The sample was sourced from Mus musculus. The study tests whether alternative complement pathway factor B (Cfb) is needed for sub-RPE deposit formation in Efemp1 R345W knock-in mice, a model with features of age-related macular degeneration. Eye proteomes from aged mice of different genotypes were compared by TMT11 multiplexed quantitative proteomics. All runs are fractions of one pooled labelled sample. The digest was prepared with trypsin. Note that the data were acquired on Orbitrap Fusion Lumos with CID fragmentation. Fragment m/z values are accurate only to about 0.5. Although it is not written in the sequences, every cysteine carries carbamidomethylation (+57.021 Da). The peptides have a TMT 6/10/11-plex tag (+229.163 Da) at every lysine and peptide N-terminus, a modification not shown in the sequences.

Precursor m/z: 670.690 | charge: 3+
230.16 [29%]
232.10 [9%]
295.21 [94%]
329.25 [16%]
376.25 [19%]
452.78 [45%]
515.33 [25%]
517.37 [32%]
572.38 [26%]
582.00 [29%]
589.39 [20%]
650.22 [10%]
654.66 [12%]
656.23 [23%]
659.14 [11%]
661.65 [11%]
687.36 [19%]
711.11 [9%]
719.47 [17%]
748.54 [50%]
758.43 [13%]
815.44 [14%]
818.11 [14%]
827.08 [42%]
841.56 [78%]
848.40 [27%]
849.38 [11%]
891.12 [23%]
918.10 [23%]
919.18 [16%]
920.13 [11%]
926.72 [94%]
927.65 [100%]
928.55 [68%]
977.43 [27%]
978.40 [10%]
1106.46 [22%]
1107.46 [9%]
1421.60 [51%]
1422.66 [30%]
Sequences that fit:
* VGEGFEEETVDGRK 99%
Modifications: only the fixed ones
Chemical formula: C81[13C]8H142N20[15N]2O30
Cleavages seen: 8 of 13
Source protein: Cellular retinoic acid-binding protein 1 (Crabp1, P62965)
Residues: 68-81
Identified fragments: 295.21 -> y3^2+; 329.25 -> b1; 376.25 -> y1; 452.78 -> y6^2+; 515.33 -> b3 or y2-17; 517.37 -> y7^2+; 572.38 -> b4 or y3-17; 582.00 -> y8^2+; 589.39 -> y3; 687.36 -> y4-17; 711.11 -> b11^2+ or y10-18^2+; 719.47 -> b5; 748.54 -> y11^2+; 818.11 -> b13^2+; 841.56 -> y13^2+; 848.40 -> b6; 849.38 -> b6 isotope; 977.43 -> b7; 978.40 -> b7 isotope; 1106.46 -> b8; 1107.46 -> b8 isotope; 1421.60 -> b11; 1422.66 -> b11 isotope